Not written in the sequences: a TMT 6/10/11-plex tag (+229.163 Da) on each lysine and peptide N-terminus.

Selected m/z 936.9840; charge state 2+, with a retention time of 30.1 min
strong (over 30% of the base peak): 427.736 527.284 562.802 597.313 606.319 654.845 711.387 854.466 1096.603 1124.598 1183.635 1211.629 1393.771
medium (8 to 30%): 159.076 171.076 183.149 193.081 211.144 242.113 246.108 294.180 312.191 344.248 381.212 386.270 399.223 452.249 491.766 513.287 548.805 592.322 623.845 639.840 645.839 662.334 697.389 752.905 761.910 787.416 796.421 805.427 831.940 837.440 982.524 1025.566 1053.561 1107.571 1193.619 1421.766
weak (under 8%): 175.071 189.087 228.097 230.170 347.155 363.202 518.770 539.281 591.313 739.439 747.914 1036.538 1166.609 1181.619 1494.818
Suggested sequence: RPQQDQAASPITSASS - secure, 99%
Molecular formula: C74[13C]4H130N23[15N]O29
Theoretical neutral mass: 1871.9540 Da
Intensity explained: 76%
Cleavages seen: 12 of 15
Measured neutral mass: 1871.953 Da
Order taken from the database: P2-Q4
Peak labels: {"606.319": "b9++", "1211.629": "b9", "597.313": "b9-H2O++", "854.466": "b5", "1183.635": "a9", "562.802": "b8++", "711.387": "b11++", "1393.771": "a11", "1124.598": "b8", "654.845": "b10++", "1096.603": "a8", "1193.619": "b9-H2O", "386.270": "b1", "752.905": "b12-H2O++", "796.421": "b13-H2O++", "183.149": "internal PI-CO", "645.839": "b10-H2O++", "761.910": "b12++", "211.144": "internal PI", "312.191": "internal PIT", "1053.561": "b7", "193.081": "y2", "1025.566": "a7", "171.076": "internal TS-H2O", "805.427": "b13++", "982.524": "b6", "1421.766": "b11", "294.180": "internal PIT-H2O", "159.076": "internal AS", "399.223": "internal SPIT", "837.440": "b5-NH3", "831.940": "b14-H2O++", "662.334": "y7", "246.108": "y3-H2O", "1107.571": "b8-NH3", "347.155": "internal TSAS", "739.439": "b4", "1036.538": "b7-NH3", "175.071": "y2-H2O", "230.170": "cleaved tag", "189.087": "internal TS"}

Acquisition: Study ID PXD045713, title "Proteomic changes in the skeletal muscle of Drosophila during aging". Origin (species): Drosophila melanogaster. The sample: run type: fraction series; strain: w1118; material: thorax (skeletal muscle), male; mixed conditions: age 1 week and 8 weeks; fraction: 4. Protease used: trypsin. Data were collected with HCD fragmentation on Orbitrap Fusion.